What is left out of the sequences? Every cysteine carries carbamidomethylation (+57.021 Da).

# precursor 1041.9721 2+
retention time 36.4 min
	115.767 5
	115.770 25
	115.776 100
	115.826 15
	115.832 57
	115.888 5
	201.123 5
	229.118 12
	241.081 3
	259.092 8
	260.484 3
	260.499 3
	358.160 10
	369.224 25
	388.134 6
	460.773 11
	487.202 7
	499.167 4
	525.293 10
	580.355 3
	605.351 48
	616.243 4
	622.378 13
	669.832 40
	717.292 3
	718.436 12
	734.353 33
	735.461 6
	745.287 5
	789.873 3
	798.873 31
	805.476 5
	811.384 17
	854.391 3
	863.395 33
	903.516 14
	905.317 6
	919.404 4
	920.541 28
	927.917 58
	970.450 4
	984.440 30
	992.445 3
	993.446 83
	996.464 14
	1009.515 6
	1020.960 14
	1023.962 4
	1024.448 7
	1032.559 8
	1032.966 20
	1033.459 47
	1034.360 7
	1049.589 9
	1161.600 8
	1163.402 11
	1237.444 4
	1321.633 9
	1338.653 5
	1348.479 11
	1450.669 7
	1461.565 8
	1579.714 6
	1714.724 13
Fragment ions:
  369.224 y3
  622.378 y5
  735.461 y6
  920.541 y8
  460.773 y8^2
  1049.589 y9
  525.293 y9^2
  1338.653 y11
  669.832 y11^2
  734.353 y12^2
  798.873 y13^2
  863.395 y14^2
  927.917 y15^2
  992.445 y16^2
  229.118 b2
  358.160 b3
  487.202 b4
  616.243 b5
  745.287 b6
  905.317 b7
  1034.360 b8
  1163.402 b9
  1348.479 b11
  1461.565 b12
  1714.724 b14
  984.440 b16^2
  605.351 y5-NH3
  718.436 y6-NH3
  903.516 y8-NH3
  1032.559 y9-NH3
  1161.600 y10-NH3
  1321.633 y11-NH3
  1450.669 y12-NH3
  1579.714 y13-NH3
  789.873 y13-H2O^2
  854.391 y14-H2O^2
  919.404 y15-NH3^2
  201.123 a2
  717.292 a6
  1032.966 precursor-H2O^2
  1033.459 precursor-NH3^2
  241.081 internal-EE-H2O
  259.092 internal-EE
  388.134 internal-EEE
Ranked matches:
1. VEEEEECEEGQIPRPRP, probability 99%
Backbone bonds with an ion: 13 of 16 | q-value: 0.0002 | Precursor neutral mass: 2081.930 Da | Residues the ladder does not order: G10-Q11, P13-R14, P15-R16

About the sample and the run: Experimental condition: organism: Glycine max; material: soybean protein isolate; extract: alkaline extraction, acid precipitation, soluble at pH 7.2, ultrafiltration 3 kDa. For digestion, trypsin was used. The spectra come from Orbitrap Exploris 480, and fragmentation was by HCD.